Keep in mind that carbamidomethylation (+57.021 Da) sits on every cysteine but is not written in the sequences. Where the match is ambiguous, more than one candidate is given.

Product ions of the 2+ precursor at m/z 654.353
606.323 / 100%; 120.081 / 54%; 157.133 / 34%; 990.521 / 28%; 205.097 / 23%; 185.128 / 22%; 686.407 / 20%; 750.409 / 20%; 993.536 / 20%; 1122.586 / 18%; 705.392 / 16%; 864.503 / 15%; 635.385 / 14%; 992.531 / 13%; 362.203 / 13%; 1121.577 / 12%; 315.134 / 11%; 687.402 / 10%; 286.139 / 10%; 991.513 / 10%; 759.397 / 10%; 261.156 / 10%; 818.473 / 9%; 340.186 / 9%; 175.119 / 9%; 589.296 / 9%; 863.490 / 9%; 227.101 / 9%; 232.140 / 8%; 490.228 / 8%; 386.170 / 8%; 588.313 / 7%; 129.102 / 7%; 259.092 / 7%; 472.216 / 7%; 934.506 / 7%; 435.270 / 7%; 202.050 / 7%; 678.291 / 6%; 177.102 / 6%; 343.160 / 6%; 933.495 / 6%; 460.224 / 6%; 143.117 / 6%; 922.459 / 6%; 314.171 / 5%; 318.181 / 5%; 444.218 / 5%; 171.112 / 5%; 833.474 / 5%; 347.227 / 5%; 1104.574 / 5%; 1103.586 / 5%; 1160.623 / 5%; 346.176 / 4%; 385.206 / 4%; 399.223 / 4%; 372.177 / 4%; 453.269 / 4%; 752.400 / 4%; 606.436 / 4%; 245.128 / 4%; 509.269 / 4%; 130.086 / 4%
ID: FGLGDLVPFTNK, probability 99%
Elemental formula: C62H94N14O17; Calculated monoisotopic mass: 1306.6921 Da; Cleavages seen: 10 of 11; Precursor neutral mass: 1306.691 Da; Stretches of unproven order: N11-K12
Fragment annotation: 120.081 (imm. F), 129.102 (y1-H2O+), 130.086 (y1-NH3+), 143.117 (internal-GL-CO), 171.112 (internal-GL), 177.102 (a2+), 205.097 (b2+), 245.128 (internal-PF), 261.156 (y2+), 286.139 (internal-LGD), 318.181 (b3+), 343.160 (internal-GLGD), 346.176 (internal-PFT), 362.203 (y3+), 385.206 (internal-GDLV), 399.223 (internal-LGDL), 472.216 (b5-H2O+), 490.228 (b5+), 509.269 (y4+), 588.313 (y5-H2O+), 589.296 (y5-NH3+), 606.323 (y5+), 705.392 (y6+), 818.473 (y7+), 933.495 (y8+), 990.521 (y9+), 1160.623 (y11+)

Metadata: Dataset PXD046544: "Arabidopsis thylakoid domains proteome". The analysed material came from Arabidopsis thaliana. The digest was prepared with trypsin. Fragmentation by HCD; spectra measured on Q Exactive.